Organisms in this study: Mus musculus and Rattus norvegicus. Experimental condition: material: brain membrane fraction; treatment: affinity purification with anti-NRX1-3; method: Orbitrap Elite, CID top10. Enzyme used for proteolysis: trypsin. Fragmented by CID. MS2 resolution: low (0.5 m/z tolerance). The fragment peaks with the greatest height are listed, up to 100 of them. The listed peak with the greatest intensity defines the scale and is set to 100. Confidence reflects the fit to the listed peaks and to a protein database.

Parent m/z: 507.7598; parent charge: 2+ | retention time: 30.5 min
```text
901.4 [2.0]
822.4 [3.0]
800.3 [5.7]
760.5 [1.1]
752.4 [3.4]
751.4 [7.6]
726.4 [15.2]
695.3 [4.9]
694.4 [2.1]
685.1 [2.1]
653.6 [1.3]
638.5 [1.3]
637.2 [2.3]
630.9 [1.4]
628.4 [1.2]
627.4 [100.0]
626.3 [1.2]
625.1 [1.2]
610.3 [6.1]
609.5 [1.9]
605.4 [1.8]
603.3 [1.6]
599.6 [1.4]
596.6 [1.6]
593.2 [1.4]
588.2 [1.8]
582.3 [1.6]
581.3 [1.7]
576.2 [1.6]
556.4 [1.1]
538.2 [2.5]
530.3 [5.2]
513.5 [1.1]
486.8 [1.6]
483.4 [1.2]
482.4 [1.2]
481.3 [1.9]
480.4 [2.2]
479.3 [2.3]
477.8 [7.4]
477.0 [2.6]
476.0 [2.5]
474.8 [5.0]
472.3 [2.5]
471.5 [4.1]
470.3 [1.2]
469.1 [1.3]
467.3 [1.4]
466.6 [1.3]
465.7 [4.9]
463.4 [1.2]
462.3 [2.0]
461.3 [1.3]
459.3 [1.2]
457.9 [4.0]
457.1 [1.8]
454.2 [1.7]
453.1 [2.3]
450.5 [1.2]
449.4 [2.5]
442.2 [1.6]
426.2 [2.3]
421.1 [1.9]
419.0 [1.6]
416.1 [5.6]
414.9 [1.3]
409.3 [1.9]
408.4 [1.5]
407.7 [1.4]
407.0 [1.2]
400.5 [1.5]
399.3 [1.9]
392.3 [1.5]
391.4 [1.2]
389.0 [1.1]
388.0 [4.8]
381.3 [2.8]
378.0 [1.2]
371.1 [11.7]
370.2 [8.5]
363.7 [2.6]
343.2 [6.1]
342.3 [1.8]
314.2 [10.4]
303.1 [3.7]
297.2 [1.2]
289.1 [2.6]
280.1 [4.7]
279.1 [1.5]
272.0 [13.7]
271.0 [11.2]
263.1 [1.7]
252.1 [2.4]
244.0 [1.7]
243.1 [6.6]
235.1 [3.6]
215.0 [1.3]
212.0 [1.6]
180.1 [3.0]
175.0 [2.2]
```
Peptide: QC(cam)VPNLQR
Certainty: 99%
Mods: carbamidomethylation on C2 | Formula: C41H71N15O13S | Mass error: -2.6 ppm | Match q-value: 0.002 | Peptide ends: one end was not made by the enzyme | Order not shown by the fragments: Q1-C2
Fragment matches: 175.0 [y1 +R] | 303.1 [y2 +Q] | 416.1 [y3 +L] | 530.3 [y4 +N] | 627.4 [y5 +P] | 314.2 [y5^2] | 726.4 [y6 +V] | 363.7 [y6^2] | 289.1 [b2 +QC(cam)] | 388.0 [b3 +V] | 610.3 [y5-NH3] | 271.0 [b2-H2O] | 272.0 [b2-NH3] | 370.2 [b3-H2O] | 371.1 [b3-NH3] | 695.3 [b6-NH3] | 822.4 [b7-H2O] | 389.0 [b3 M+1] | 628.4 [y5 M+1]